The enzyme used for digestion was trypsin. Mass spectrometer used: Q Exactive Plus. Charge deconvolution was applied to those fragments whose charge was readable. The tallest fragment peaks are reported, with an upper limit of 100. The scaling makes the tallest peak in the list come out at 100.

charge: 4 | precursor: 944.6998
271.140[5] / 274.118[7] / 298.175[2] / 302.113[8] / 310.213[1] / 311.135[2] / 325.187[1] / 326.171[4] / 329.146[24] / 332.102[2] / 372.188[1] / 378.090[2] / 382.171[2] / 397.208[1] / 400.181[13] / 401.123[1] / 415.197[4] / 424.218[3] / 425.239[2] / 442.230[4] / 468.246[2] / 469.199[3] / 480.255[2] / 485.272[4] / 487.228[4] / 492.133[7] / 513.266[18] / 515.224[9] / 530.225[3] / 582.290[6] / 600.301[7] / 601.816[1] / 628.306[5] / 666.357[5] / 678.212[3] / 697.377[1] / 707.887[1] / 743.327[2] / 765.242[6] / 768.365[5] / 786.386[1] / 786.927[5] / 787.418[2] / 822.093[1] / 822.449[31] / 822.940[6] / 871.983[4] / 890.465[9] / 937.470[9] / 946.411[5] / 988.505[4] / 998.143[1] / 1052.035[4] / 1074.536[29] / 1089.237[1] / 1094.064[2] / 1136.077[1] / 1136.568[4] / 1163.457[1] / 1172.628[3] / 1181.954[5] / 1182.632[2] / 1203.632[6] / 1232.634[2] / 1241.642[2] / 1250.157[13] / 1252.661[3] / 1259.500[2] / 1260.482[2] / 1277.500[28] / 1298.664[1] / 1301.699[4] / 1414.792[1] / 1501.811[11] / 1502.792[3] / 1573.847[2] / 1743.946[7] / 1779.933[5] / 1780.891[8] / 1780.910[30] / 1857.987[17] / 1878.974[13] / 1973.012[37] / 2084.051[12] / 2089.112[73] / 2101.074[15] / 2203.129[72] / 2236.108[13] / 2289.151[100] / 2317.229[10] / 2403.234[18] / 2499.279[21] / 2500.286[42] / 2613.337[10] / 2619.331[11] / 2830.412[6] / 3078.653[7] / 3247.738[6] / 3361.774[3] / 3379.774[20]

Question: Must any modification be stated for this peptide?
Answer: Yes. Modification(s): carbamidomethylation on C9 and carbamidomethylation on C11.

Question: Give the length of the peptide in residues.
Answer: 36 residues.

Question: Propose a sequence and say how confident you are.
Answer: AAGAELSWC(+57.02)GC(+57.02)NPLSTQDDVAASLVKHDGVSVFASR
Match confidence: 0.99

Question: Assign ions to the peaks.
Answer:
m/z 271.140: b4
m/z 274.118: int. SW
m/z 298.175: int. PLS
m/z 325.187: int. NPL
m/z 329.146: int. AGAE
m/z 332.102: int. GC(+57.02)N
m/z 372.188: a5
m/z 378.090: int. C(+57.02)GC(+57.02)
m/z 382.171: b5-H2O
m/z 400.181: b5
m/z 480.255: y4
m/z 485.272: a6
m/z 492.133: int. C(+57.02)GC(+57.02)N
m/z 513.266: b6
m/z 582.290: b7-H2O
m/z 600.301: b7
m/z 601.816: y11^2
m/z 666.357: y6
m/z 707.887: y13^2
m/z 768.365: b8-H2O
m/z 786.386: b8
m/z 786.927: y15^2
m/z 822.449: y8
m/z 871.983: y17^2
m/z 937.470: y9
m/z 946.411: b9
m/z 1074.536: y10
m/z 1136.077: y22-H2O^2
m/z 1136.568: y22-NH3^2
m/z 1163.457: b11
m/z 1241.642: y24-NH3^2
m/z 1250.157: y24^2
m/z 1259.500: b12-H2O
m/z 1260.482: b12-NH3
m/z 1277.500: b12
m/z 1298.664: y25-NH3^2
m/z 1301.699: y12
m/z 1414.792: y13
m/z 1501.811: y14
m/z 1857.987: y18
m/z 1973.012: y19
m/z 2084.051: y20-NH3
m/z 2101.074: y20
m/z 2289.151: y22
m/z 2499.279: y24
m/z 2500.286: y24 13C
m/z 2613.337: y25
m/z 2830.412: y27

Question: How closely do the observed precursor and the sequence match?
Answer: m/z (calc) = 944.7005; error = -0.8 ppm.